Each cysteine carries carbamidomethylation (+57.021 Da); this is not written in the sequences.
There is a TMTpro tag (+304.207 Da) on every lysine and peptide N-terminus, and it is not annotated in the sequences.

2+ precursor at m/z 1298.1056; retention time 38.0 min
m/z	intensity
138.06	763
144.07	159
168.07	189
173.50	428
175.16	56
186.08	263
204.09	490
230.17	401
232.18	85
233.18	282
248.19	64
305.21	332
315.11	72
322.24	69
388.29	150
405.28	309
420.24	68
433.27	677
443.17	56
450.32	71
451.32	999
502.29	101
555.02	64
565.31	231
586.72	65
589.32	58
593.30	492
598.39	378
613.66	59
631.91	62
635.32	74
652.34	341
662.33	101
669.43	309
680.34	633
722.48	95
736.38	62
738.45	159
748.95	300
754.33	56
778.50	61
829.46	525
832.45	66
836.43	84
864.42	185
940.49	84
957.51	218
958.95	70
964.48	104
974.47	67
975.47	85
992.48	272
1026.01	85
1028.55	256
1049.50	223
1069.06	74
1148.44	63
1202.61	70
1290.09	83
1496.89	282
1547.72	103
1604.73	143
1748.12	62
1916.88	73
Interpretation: QCSPSQGPCCTAQCAFK 0.99
Molecular formula: C94[13C]14H173N27[15N]4O34S4
Monoisotopic mass: 2594.1995 Da
Error: -1.1 ppm
Explained intensity: 54%
Stretches of unproven order: P4-S5, P8-T11
What each peak is:
305.21: intact tag
315.11: int GPC
405.28: a1
433.27: b1
443.17: int QGPC
451.32: y1
565.31: a2
593.30: b2
598.39: y2
652.34: a3
662.33: b3-H2O
669.43: y3
680.34: b3
829.46: y4
836.43: a5
864.42: b5
940.49: y5-NH3
957.51: y5
964.48: a6
974.47: b6-H2O
992.48: b6
1028.55: y6
1049.50: b7

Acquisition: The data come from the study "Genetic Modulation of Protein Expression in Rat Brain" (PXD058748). Sample species: Rattus norvegicus. Recorded for this sample: material: whole brain. The peptides come from proteins digested with trypsin. Run on Orbitrap Fusion, fragmented with HCD.